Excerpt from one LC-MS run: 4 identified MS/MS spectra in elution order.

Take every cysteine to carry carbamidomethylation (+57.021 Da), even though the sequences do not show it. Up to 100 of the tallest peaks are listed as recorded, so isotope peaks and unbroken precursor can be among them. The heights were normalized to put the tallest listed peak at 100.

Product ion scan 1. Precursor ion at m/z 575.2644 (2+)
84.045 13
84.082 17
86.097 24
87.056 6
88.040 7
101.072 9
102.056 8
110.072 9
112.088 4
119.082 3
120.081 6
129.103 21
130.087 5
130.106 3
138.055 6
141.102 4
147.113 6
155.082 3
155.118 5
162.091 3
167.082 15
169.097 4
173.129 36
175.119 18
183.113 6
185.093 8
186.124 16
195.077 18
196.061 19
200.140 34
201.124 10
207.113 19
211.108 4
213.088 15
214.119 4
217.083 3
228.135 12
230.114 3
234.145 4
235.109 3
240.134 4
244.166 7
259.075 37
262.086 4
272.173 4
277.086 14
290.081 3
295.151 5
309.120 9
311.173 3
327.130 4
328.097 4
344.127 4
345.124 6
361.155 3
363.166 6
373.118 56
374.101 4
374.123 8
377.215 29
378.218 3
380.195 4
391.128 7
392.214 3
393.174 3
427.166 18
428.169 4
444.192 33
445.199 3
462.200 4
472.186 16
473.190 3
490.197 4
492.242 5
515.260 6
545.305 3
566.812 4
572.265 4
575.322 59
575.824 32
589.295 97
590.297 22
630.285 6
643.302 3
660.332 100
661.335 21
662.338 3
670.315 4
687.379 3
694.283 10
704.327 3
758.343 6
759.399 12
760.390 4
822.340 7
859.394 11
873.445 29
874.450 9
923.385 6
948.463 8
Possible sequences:
1) EM(+15.99)NVAPDTTR	high
Mass error: +0.9 ppm
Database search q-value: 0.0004
Labelled peaks:
ion	m/z
y1	175.119
y3	377.215
y4	492.242
y5	589.295
y5++	295.151
y6	660.332
y7	759.399
y8	873.445
b2	277.086
b3	391.128
b4	490.197
y5-NH3	572.265
y6-NH3	643.302
b2-CH4SO	213.088
b2-H2O	259.075
b3-CH4SO	327.130
b3-H2O	373.118
b3-NH3	374.101
b4-H2O	472.186
a1	102.056
a4	462.200
int(AP-CO)	141.102
int(AP)	169.097
int(NV-CO)	186.124
int(NV)	214.119
int(DT)	217.083
int(M(+15.99)N)	262.086
int(M(+15.99)NV)	361.155
imm E-H2O	84.045
imm N	87.056
imm D	88.040
imm R-NH3	112.088
b3-H2O iso1	374.123
y3 iso1	378.218
b4-H2O iso1	473.190
y5 iso1	590.297
y6 iso1	661.335
y6 iso2	662.338
y8 iso1	874.450

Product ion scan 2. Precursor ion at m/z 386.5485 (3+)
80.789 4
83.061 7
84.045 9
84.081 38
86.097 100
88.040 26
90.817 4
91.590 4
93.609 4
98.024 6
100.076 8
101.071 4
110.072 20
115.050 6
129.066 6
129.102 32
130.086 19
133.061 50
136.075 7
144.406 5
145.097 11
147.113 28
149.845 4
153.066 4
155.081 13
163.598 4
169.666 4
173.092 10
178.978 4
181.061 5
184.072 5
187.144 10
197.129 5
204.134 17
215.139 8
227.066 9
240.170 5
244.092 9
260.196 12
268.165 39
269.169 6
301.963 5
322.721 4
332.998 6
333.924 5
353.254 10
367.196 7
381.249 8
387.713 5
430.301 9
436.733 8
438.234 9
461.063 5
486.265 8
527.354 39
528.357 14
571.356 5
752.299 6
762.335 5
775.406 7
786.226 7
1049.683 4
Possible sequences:
1) ATIPSHLAYGK	high
Mass error: -0.3 ppm
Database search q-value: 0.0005
Labelled peaks:
ion	m/z
y1	147.113
y2	204.134
y3	367.196
y4	438.234
y7	775.406
y8++	436.733
b2	173.092
y1-H2O	129.102
y1-NH3	130.086
b2-H2O	155.081
b3-H2O	268.165
a2	145.097
int(TI-CO)	187.144
int(TI-H2O)	197.129
int(TI)	215.139
imm K-NH3	84.081
imm L/I	86.097
imm H	110.072
imm Y	136.075
b3-H2O iso1	269.169

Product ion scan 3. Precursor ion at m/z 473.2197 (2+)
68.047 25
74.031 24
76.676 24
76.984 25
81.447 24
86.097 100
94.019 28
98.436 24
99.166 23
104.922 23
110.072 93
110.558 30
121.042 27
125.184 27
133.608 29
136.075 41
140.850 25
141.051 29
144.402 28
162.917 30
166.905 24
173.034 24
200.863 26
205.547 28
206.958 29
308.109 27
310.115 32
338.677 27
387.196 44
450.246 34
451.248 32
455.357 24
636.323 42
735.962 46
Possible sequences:
1) DGHWGAFR	fairly high
Mass error: -0.5 ppm
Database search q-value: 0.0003
Labelled peaks:
ion	m/z
y4	450.246
y5	636.323
y6++	387.196
b3	310.115
imm H	110.072

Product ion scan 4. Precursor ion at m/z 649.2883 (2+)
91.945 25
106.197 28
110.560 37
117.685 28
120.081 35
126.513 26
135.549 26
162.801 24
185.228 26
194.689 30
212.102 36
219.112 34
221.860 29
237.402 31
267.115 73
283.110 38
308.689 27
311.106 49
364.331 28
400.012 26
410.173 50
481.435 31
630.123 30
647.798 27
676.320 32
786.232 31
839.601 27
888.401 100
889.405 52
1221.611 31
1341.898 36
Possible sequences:
1) M(+15.99)YVPDSMWPR	fairly high
Mass error: -0.8 ppm
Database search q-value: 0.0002
Labelled peaks:
ion	m/z
y5	676.320
y7	888.401
b2	311.106
b3	410.173
a2	283.110
y7 iso1	889.405

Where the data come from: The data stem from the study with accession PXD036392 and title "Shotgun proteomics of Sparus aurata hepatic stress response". The specimen is from Sparus aurata. Label-free shotgun proteomics of gilthead seabream liver to characterise the hepatic stress response. Three separate trials (overcrowding, repeated net handling with air exposure, and hypoxia) each compared a control group with a challenged group in triplicate tanks, with two fish sampled per tank. Cleaved with trypsin. The peptides were measured on Q Exactive.